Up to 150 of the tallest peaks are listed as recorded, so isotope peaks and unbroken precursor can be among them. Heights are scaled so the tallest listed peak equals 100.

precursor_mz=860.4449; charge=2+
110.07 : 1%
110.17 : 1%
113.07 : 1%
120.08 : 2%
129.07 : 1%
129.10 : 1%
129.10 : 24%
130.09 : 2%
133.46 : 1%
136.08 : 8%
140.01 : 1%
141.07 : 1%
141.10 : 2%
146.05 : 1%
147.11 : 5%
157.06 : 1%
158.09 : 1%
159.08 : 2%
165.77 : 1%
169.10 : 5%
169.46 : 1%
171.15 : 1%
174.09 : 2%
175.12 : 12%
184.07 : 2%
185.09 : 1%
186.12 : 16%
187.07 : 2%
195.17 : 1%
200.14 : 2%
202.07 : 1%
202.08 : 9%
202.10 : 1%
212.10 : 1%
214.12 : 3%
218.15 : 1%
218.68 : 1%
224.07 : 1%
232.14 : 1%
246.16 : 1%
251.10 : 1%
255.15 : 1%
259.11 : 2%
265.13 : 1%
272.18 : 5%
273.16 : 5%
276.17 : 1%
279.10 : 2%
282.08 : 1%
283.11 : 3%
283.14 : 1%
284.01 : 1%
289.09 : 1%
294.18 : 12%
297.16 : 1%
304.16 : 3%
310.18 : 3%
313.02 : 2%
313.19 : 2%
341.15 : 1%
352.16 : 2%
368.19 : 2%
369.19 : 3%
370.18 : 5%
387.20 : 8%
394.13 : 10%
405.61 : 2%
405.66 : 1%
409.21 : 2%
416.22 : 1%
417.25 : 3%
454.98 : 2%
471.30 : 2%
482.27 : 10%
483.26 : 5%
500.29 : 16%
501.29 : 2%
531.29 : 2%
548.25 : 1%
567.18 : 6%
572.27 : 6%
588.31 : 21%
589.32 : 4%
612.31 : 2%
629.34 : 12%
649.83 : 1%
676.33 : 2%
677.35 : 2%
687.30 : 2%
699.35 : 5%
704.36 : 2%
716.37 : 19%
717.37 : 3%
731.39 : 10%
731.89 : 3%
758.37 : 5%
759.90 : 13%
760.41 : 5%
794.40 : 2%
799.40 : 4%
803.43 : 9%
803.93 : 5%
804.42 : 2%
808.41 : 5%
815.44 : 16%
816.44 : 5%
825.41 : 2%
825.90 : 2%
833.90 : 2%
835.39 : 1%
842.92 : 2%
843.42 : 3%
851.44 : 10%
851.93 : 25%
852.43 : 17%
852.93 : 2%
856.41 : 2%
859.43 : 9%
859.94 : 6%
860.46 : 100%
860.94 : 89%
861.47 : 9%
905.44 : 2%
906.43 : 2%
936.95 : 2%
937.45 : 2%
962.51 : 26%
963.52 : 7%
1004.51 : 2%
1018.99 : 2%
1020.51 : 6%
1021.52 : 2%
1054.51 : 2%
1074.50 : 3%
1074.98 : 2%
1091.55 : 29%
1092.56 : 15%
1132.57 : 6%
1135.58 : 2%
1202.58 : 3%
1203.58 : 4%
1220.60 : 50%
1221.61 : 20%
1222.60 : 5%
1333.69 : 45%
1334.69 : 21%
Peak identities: y1 +R at 175.12, y2 +E at 304.16, y3 +L at 417.25, y4 +N at 531.29, y5 +G at 588.31, y6 +Q at 716.37, y7 +V at 815.44, y8 +F at 962.51, y9 +E at 1091.55, y10 +E at 1220.60, y11 +L at 1333.69, y12 2+ +K at 731.39, y13 2+ +G at 759.90, y14 2+ +S at 803.43, b2 +NS at 202.08, b3 +G at 259.11, b4 +K at 387.20, b5 +L at 500.29, b6 +E at 629.34, b7 +E at 758.37, b8 +F at 905.44, b9 +V at 1004.51, b10 +Q at 1132.57, y1-NH3 at 158.09, y6-NH3 at 699.35, y10-H2O at 1202.58, y10-NH3 at 1203.58, b2-H2O at 184.07, b4-H2O at 369.19, b4-NH3 at 370.18, b5-H2O at 482.27, b5-NH3 at 483.26, b6-NH3 at 612.31, a2 at 174.09, precursor-H2O 2+ at 851.44, precursor-NH3 2+ at 851.93, int(GK) at 186.12, int(SGK) at 273.16, imm(F) at 120.08, b5 iso1 at 501.29, y5 iso1 at 589.32, y6 iso1 at 717.37, y12 2+ iso1 at 731.89, y13 2+ iso1 at 760.41, y14 2+ iso1 at 803.93, y14 2+ iso2 at 804.42, y7 iso1 at 816.44, precursor-NH3 2+ iso1 at 852.43, y8 iso1 at 963.52, y9 iso1 at 1092.56, y10 iso1 at 1221.61, y10 iso2 at 1222.60, y11 iso1 at 1334.69
Candidates:
* NSGKLEEFVQGNLER, probability 99%
Modifications: none
Chemical formula: C73H118N22O26
Calculated mass: 1718.8588 Da
Mass error: +9.6 ppm
Share of listed intensity explained: 56%
Backbone bonds with an ion: 14 of 14
Taxon: Homo sapiens

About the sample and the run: Sample: Homo sapiens. Peptides were fragmented with HCD.